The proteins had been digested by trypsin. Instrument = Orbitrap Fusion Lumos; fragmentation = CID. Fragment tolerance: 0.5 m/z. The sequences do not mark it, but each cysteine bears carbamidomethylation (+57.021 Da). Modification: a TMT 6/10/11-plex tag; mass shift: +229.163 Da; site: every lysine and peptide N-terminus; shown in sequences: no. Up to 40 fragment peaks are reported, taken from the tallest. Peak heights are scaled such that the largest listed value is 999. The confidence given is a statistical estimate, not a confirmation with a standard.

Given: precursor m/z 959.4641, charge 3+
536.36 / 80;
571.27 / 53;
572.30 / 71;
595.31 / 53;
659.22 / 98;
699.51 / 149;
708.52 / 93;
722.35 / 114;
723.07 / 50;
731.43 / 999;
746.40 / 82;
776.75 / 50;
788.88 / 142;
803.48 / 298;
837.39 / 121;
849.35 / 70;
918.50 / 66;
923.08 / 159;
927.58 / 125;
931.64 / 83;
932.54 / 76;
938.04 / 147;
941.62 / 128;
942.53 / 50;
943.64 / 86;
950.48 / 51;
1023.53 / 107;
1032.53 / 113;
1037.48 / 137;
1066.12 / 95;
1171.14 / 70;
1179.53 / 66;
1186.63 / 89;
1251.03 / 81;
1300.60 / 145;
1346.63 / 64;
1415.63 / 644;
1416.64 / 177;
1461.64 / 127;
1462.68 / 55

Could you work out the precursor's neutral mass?
First m/z − 1.00728, then × 3: 2875.370 Da.

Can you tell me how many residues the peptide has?
Peptide length = 20 residues.

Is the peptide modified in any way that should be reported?
Yes, list oxidation on M13.

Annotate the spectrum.
536.36	y2
746.40	y4
803.48	y5
918.50	y6
1032.53	y7
1179.53	y8
1461.64	y11
731.43	y11++
788.88	y12++
927.58	y14++
595.31	b3
837.39	b5
1023.53	b6
1186.63	b7
1300.60	b8
1415.63	b9
708.52	b9++
849.35	b12++
923.08	b13++
1037.48	b15++
1066.12	b16++
1171.14	b18++
1251.03	b19++
1346.63	y10-H2O
722.35	y11-H2O++
1416.64	b9 isotope
1462.68	y11 isotope

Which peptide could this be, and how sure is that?
LHDELWYNDPGQM(ox)NDGPLCK
Reliability: 99%

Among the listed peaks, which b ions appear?
b3, b5, b6, b7, b8, b9, b12, b13, b15, b16, b18 and b19.